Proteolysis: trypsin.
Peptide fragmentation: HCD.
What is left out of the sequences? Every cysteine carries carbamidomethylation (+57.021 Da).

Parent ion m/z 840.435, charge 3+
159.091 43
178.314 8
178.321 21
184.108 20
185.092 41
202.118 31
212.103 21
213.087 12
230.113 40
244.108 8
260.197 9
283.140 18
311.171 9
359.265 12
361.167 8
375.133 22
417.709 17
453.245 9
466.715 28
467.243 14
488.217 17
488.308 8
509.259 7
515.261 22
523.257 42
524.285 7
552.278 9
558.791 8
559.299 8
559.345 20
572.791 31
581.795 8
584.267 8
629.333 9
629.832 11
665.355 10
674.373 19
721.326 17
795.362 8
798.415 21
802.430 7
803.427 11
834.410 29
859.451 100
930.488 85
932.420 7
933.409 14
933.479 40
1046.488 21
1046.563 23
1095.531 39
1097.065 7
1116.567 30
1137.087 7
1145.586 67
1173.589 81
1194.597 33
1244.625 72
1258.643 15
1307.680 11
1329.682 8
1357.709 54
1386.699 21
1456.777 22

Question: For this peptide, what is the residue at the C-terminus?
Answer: Lysine [K].

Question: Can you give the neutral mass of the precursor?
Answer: Take the m/z, subtract 1.00728, multiply what remains by 3, and you get 2518.283 Da.

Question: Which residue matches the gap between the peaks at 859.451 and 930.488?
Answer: A residue mass of 71.037, that of alanine (A), matches the observed gap of 71.037.

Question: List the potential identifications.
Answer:
#1 QTPGQVSDHLVIAGWAGQDAEVLK - high

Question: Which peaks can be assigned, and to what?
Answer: 260.20 (y2); 359.27 (y3); 488.31 (y4); 559.35 (y5); 674.37 (y6); 802.43 (y7); 859.45 (y8); 930.49 (y9); 1116.57 (y10); 558.79 (y10²⁺); 1173.59 (y11); 1244.63 (y12); 1357.71 (y13); 1456.78 (y14); 1097.07 (y21²⁺); 1145.59 (y22²⁺); 230.11 (b2); 581.80 (b11²⁺); 1137.09 (y22-NH3²⁺); 212.10 (b2-H2O); 213.09 (b2-NH3); 795.36 (b8-H2O); 932.42 (b9-H2O); 933.41 (b9-NH3); 466.72 (b9-H2O²⁺); 1046.49 (b10-NH3); 523.26 (b10-H2O²⁺); 572.79 (b11-H2O²⁺); 1258.64 (b12-NH3); 629.33 (b12-H2O²⁺); 1329.68 (b13-NH3); 1386.70 (b14-NH3); 202.12 (a2); 244.11 (int. GW); 283.14 (int. PGQ); 584.27 (int. PGQVSD); 159.09 (immonium W); 629.83 (b12-H2O²⁺ M+1)

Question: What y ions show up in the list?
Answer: y2, y3, y4, y5, y6, y7, y8, y9, y10, y11, y12, y13, y14, y21 and y22.

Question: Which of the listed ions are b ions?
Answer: b2 and b11.

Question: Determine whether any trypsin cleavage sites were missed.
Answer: No missed cleavages.

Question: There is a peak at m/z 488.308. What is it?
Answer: The peak at m/z 488.308 comes from y4, that is, the last 4 residues (EVLK), charge 1+.